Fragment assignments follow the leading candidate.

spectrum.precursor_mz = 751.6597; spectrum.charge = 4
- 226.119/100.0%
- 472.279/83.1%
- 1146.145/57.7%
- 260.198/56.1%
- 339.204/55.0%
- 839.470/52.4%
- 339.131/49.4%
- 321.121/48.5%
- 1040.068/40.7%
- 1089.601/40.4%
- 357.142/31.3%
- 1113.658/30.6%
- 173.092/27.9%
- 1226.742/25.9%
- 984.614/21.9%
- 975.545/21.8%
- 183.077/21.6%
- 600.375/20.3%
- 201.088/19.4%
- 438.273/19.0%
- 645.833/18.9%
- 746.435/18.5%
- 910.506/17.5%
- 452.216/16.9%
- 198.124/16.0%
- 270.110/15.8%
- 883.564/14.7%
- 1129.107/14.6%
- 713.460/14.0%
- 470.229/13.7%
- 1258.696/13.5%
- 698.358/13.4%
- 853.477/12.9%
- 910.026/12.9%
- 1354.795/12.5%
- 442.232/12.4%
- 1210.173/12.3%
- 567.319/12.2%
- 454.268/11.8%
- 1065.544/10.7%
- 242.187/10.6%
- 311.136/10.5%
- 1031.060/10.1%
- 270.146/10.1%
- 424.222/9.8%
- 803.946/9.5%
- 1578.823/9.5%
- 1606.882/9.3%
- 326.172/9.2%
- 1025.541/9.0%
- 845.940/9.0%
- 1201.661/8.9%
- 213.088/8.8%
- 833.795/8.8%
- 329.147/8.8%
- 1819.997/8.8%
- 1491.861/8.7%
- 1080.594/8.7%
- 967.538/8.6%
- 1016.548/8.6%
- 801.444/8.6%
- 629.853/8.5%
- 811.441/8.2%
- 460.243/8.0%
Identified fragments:
ion	m/z
y2	260.198
y4	472.279
y5	600.375
y6	713.460
y8	883.564
y9	984.614
y10	1113.658
y11	1226.742
y12	1354.795
y13	1491.861
y13^2	746.435
y14	1606.882
y14^2	803.946
y15^2	853.477
y16^2	910.026
y17^2	975.545
y18^2	1040.068
y19^2	1089.601
y20^2	1146.145
y21^2	1210.173
y22^2	1258.696
y22^3	839.470
b2	201.088
y2-18	242.187
y4-18	454.268
y18-18^2	1031.060
y19-18^2	1080.594
y21-17^2	1201.661
b2-18	183.077
b3-18	270.110
b4-18	357.142
b5-18	470.229
a2	173.092
int. PQ-28	198.124
int. PD	213.088
int. PQ	226.119
int. PDL	326.172
int. LPQ	339.204
int. PQLV	438.273
int. PQLVE	567.319
int. PQLVEM	698.358
Call: EASSLPQLVEMIVDHQIETGLLKPDLK
Confidence in the match: 99%
Other contenders: none
Modifications: none
Chemical formula: C133H223N33O43S
Error: +3.3 ppm
Bonds covered: 20 of 26
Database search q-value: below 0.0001
Protein: Anion exchange protein (SLC4A4, A0A6J2DCM5)
Protein positions: 206-232
Measured neutral mass: 3002.610 Da
Order not fixed by the main ion series: E1-A2, S3-L5, G20-L21, P24-D25, L26-K27

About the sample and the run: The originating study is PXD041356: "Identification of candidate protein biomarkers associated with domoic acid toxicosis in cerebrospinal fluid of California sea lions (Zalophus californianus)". The biological source of the sample is Zalophus californianus. Experimental condition: material: cerebrospinal fluid; setting: stranded animals in rehabilitation, collected post-mortem. Digestion enzyme: trypsin. Instrument = Orbitrap Fusion Lumos.